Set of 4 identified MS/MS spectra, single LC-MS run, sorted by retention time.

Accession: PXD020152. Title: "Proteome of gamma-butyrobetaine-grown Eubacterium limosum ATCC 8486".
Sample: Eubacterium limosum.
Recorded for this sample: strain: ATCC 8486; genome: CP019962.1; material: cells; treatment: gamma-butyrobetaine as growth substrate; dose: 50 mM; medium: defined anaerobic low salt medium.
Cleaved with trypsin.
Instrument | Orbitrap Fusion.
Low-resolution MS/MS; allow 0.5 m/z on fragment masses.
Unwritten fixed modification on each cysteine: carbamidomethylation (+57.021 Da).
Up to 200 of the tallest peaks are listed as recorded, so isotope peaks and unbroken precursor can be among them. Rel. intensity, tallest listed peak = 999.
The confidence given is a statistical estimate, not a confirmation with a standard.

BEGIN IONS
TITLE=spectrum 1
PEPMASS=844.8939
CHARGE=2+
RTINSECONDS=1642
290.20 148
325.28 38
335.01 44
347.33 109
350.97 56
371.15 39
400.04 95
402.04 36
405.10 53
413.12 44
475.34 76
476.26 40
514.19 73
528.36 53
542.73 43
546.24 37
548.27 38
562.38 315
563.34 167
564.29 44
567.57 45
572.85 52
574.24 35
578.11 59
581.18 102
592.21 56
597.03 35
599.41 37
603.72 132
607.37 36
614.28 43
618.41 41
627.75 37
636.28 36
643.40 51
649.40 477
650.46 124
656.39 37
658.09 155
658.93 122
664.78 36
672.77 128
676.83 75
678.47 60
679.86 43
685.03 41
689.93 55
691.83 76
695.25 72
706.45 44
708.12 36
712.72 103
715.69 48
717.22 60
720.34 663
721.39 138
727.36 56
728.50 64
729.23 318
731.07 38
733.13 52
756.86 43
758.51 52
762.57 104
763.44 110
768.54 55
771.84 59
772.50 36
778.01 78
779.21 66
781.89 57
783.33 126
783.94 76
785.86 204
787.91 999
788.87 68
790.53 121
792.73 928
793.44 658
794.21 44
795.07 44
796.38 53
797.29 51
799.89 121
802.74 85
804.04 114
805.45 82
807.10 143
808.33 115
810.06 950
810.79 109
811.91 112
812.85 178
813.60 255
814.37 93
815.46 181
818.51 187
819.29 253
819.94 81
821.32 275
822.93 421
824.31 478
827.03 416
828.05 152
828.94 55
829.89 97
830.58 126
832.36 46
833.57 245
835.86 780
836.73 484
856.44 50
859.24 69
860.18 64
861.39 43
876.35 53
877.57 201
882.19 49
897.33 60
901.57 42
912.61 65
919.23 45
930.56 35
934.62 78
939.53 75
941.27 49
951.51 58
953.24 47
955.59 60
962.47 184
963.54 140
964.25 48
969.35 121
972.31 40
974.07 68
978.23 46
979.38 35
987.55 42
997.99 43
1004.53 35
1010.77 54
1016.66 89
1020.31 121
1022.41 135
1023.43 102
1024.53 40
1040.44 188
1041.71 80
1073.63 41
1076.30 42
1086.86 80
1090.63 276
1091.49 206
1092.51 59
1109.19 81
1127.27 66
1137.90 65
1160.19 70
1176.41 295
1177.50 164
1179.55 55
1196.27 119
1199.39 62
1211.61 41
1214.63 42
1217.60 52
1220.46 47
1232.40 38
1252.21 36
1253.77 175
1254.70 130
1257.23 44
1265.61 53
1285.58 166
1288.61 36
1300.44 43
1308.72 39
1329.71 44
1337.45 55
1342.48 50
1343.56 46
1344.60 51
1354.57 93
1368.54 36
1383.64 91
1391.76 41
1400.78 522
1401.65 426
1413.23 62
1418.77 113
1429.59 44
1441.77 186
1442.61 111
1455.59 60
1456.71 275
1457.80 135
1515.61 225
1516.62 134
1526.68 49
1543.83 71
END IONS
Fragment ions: y3 347.33 | y4 475.34 | y5 562.38 | y6 649.40 | y7 720.34 | y8 833.57 | y9 962.47 | y10 1090.63 | y11 1253.77 | y13 1441.77 | b6 727.36 | b7 856.44 | b8 969.35 | b9 1040.44 | b11 1214.63 | y10-NH3 1073.63 | b5-H2O 581.18 | b8-H2O 951.51 | b9-H2O 1022.41 | prec-H2O^2+ 835.86 | y6 M+1 650.46 | y7 M+1 721.39 | y9 M+1 963.54 | y10 M+1 1091.49 | y11 M+1 1254.70 | y13 M+1 1442.61
Sequence: SCSTYQEIASSQLSK
Certainty: very high, 99%
Mass error: +0.6 ppm
Source protein: ABC transporter (B2M23_09075, A0AAC9QU05)
Taxon: Eubacterium limosum
Precursor neutral mass: 1687.773 Da

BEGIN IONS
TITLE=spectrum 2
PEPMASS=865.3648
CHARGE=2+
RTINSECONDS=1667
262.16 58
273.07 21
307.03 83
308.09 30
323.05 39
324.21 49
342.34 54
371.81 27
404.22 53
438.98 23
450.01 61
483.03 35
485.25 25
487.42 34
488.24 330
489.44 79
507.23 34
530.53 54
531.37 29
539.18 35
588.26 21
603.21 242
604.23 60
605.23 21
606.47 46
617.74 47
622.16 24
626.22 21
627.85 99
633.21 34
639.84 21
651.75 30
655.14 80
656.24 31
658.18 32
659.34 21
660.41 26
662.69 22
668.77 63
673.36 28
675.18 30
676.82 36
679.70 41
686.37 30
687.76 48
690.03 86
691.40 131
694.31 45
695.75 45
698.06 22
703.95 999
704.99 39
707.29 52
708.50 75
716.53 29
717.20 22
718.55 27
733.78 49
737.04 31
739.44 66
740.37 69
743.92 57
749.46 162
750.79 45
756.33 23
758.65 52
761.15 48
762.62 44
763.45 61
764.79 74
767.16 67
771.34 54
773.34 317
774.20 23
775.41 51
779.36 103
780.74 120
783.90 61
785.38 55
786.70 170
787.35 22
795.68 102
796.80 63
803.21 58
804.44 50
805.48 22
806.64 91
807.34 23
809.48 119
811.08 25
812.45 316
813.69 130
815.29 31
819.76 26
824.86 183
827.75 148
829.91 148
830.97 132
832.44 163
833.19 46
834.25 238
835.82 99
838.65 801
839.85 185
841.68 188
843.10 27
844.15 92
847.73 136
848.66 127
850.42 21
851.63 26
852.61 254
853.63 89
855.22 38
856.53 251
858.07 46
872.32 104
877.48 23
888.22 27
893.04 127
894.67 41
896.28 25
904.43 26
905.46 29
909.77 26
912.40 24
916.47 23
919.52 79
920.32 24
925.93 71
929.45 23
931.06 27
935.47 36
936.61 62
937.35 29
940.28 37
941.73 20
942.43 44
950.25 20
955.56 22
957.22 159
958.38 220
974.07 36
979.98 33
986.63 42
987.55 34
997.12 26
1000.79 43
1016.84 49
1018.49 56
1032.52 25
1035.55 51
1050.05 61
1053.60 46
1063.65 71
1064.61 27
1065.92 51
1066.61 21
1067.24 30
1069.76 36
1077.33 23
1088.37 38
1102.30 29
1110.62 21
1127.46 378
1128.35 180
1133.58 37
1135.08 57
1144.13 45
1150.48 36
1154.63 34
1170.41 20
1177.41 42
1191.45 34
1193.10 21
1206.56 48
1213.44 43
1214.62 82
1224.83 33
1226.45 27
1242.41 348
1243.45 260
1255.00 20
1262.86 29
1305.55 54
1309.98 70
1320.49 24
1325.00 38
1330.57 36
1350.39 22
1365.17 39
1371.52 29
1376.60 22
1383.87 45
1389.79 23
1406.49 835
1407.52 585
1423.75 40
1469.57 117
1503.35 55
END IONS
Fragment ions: y2 262.16 | y4 488.24 | y5 603.21 | y7 773.34 | y8 872.32 | y12 1406.49 | y12^2+ 703.95 | b7 957.22 | b9 1127.46 | b10 1242.41 | y7-NH3 756.33 | b2-NH3 307.03 | b7-NH3 940.28 | prec-H2O^2+ 856.53 | y4 M+1 489.44 | y5 M+1 604.23 | y7 M+1 774.20 | b9 M+1 1128.35 | b10 M+1 1243.45 | y12 M+1 1407.52
Sequence: YCPNCYVGIDPEDK
Certainty: very high, 99%
Mass error: +1.6 ppm
Precursor neutral mass: 1728.715 Da

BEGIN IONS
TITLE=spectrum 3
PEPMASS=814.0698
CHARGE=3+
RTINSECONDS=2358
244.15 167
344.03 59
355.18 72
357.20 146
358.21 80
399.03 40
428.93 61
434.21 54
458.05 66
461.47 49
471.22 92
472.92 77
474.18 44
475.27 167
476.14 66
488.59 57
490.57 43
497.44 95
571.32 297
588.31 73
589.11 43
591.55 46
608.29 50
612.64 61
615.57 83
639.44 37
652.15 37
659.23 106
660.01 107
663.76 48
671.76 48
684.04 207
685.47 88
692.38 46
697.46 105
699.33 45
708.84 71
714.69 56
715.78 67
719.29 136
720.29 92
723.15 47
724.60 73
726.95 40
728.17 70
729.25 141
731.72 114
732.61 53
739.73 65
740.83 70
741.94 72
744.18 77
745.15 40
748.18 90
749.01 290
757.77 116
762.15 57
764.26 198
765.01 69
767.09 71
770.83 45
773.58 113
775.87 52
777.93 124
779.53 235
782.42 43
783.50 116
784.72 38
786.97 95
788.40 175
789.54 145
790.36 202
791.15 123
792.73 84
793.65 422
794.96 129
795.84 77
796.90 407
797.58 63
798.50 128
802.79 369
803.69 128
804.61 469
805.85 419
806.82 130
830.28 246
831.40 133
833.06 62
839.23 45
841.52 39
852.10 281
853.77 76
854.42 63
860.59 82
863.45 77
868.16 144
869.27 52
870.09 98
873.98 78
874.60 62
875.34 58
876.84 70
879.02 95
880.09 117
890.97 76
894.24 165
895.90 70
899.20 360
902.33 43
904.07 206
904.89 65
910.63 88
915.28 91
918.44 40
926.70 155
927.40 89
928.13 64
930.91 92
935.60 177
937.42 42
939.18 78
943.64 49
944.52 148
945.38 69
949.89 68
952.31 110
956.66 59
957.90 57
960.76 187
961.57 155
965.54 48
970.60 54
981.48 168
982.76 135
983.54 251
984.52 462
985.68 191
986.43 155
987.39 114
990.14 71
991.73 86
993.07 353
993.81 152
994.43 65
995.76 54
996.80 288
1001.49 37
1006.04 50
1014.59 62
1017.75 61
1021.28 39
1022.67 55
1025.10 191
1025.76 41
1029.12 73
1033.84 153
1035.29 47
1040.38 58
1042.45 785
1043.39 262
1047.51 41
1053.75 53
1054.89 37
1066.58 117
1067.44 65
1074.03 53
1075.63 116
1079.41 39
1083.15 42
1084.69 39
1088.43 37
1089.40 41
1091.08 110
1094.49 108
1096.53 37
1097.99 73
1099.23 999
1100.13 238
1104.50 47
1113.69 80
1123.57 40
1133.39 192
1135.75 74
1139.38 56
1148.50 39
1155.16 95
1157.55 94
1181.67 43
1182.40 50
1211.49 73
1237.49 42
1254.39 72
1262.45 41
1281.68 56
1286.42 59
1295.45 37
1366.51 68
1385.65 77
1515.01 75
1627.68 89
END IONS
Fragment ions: y2 244.15 | y5 571.32 | y6 684.04 | b8 830.28 | b10 1094.49 | b14^2+ 749.01 | b15 1627.68 | b16^2+ 879.02 | b17^2+ 935.60 | b20^2+ 1099.23 | y14-H2O^2+ 796.90 | y3 or b4 357.20 | b18^2+ or b9 993.07 | y18^2+ or b19^2+ 1042.45 | b8 M+1 831.40
Sequence: GIEGNPYVYTSDSLMELDVLPK
Certainty: very high, 99%
Mass error: -0.2 ppm
Precursor neutral mass: 2439.188 Da

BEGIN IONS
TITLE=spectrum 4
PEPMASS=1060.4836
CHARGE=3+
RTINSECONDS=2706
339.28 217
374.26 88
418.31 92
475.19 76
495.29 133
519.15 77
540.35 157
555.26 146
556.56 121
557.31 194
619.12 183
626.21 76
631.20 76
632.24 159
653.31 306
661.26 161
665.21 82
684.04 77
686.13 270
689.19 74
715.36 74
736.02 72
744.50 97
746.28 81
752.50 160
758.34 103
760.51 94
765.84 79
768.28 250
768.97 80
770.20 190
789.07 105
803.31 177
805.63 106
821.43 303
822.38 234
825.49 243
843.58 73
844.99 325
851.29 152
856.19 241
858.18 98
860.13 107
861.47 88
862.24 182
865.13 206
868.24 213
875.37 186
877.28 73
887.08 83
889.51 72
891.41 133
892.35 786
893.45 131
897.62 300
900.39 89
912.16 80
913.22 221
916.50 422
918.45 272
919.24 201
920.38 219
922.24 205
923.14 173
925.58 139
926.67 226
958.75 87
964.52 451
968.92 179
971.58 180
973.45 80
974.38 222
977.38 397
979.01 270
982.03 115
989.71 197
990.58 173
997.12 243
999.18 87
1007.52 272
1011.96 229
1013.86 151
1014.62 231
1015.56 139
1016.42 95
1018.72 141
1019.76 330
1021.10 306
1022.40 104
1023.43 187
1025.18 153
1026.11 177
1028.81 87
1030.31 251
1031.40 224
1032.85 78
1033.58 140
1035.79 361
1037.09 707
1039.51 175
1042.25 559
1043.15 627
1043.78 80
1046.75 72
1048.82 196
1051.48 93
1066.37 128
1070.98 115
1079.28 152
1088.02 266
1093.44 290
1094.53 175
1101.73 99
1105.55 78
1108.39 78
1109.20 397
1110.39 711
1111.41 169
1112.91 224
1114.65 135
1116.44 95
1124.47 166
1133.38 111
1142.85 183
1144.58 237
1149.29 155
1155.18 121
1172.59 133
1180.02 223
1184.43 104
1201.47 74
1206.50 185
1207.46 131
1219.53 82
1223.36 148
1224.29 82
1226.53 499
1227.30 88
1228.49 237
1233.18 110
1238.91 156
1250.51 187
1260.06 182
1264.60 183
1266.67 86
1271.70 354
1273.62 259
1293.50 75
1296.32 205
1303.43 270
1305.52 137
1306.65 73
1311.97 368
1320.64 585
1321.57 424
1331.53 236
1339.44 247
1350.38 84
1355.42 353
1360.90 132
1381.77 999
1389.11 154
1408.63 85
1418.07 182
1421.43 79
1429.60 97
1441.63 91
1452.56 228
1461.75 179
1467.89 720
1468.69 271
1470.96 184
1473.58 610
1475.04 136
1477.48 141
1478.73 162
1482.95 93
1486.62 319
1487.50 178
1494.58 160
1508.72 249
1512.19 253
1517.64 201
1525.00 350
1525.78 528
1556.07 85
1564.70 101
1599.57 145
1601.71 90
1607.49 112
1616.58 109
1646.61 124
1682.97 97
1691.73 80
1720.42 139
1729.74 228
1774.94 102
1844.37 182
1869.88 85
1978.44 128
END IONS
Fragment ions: y4 418.31 | y6 661.26 | y7 821.43 | y8 892.35 | y10 1110.39 | y17^2+ 977.38 | y23^2+ 1320.64 | b6 653.31 | b7 768.28 | b11 1226.53 | b12 1355.42 | b13 1486.62 | b14 1599.57 | b15^2+ 865.13 | b17^2+ 979.01 | b18^2+ 1035.79 | b19^2+ 1109.20 | b20^2+ 1144.58 | b21^2+ 1180.02 | b22^2+ 1260.06 | b24^2+ 1381.77 | b26^2+ 1473.58 | y7-H2O 803.31 | y8-NH3 875.37 | y10-NH3 1093.44 | y21^2+ or y11-NH3 1206.50 | y8 M+1 893.45 | y10-NH3 M+1 1094.53 | y10 M+1 1111.41 | b13 M+1 1487.50
Sequence: IDPDVIDEDDVEMLEDLIM[Oxidation]AACNEALSK
Certainty: high, 90%
Mass error: +1.4 ppm
Source protein: Nucleoid-associated protein B2M23_11715 (B2M23_11715, A0A0U3FEL4)
Taxon: Eubacterium limosum
Precursor neutral mass: 3178.429 Da